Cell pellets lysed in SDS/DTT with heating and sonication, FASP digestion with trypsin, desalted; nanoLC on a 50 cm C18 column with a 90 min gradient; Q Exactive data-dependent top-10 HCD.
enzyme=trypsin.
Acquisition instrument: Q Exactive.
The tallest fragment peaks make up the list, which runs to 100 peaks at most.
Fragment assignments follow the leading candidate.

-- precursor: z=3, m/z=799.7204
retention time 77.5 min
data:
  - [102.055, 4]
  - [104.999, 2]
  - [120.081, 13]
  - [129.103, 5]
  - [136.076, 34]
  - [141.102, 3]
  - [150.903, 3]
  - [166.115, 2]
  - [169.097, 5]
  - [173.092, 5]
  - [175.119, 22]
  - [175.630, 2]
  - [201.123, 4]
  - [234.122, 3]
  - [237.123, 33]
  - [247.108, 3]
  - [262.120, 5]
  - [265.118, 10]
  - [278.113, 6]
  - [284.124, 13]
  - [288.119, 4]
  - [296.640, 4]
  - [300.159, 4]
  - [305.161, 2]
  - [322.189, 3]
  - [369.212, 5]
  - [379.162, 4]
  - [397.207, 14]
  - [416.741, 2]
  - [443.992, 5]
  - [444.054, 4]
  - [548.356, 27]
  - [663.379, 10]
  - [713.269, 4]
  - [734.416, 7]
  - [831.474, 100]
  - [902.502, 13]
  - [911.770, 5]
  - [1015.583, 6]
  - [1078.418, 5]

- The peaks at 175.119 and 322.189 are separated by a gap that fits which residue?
  Between the peaks lies a gap of 147.070, matching phenylalanine (F), for which the residue mass is 147.068.

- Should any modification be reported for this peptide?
  No, there is none to report.

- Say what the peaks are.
  175.119 is y1 +R, 322.189 is y2 +F, 548.356 is y4 +II, 663.379 is y5 +D, 734.416 is y6 +A, 831.474 is y7 +P, 902.502 is y8 +A, 1015.583 is y9 +L, 265.118 is b2 +TY, 379.162 is b3 +N, 305.161 is y2-NH3, 247.108 is b2-H2O, 1078.418 is b8-NH3, 237.123 is a2, 141.102 is internal AP-CO, 169.097 is internal AP, 173.092 is internal TA, 234.122 is internal NF-CO, 262.120 is internal NF, 278.113 is internal YN, 284.124 is internal PAD, 288.119 is internal TAD, 397.207 is internal DLAP, 102.055 is immonium E, 120.081 is immonium F, 136.076 is immonium Y

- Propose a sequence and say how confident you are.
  {"TYNFEYNYTADLAPADIIFR": 0.99}

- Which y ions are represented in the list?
  y1, y2, y4, y5, y6, y7, y8 and y9.